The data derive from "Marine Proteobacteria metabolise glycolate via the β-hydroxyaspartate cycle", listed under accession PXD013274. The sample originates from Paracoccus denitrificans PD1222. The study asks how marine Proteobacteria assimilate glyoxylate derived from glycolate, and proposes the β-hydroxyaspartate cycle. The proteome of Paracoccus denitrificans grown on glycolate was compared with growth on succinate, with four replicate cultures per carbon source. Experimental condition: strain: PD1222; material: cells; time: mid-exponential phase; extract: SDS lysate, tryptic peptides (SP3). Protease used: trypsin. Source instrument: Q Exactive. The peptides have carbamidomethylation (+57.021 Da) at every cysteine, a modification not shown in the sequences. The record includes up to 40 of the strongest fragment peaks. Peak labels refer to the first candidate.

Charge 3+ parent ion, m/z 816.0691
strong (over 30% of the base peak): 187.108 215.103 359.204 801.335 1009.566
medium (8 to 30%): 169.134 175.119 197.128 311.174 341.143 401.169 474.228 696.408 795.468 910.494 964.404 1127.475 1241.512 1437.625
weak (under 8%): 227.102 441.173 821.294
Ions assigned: 175.119 -> y1 | 359.204 -> y3 | 474.228 -> y4 | 801.335 -> y7 | 401.169 -> y7²⁺ | 964.404 -> y8 | 1127.475 -> y9 | 1241.512 -> y10 | 1437.625 -> y12 | 215.103 -> b2 | 910.494 -> b9 | 1009.566 -> b10 | 187.108 -> a2 | 169.134 -> VP-CO internal | 197.128 -> VP internal
Candidate: DVVSGKPINVPVNYYPDDDPSR - fairly high, 90%
PTMs: none
Molecular formula: C108H164N28O37
Precursor mass error: +1.7 ppm
Matched intensity: 86%
Cleavages seen: 10 of 21
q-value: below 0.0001
Source protein: Homoserine O-acetyltransferase (metAA, A1BAL9)
Residues: 252-273
Organism: Paracoccus denitrificans
Measured neutral mass: 2445.185 Da
Residues the ladder does not order: D1-V2, V3-N9, P11-V12, P16-D18, P20-S21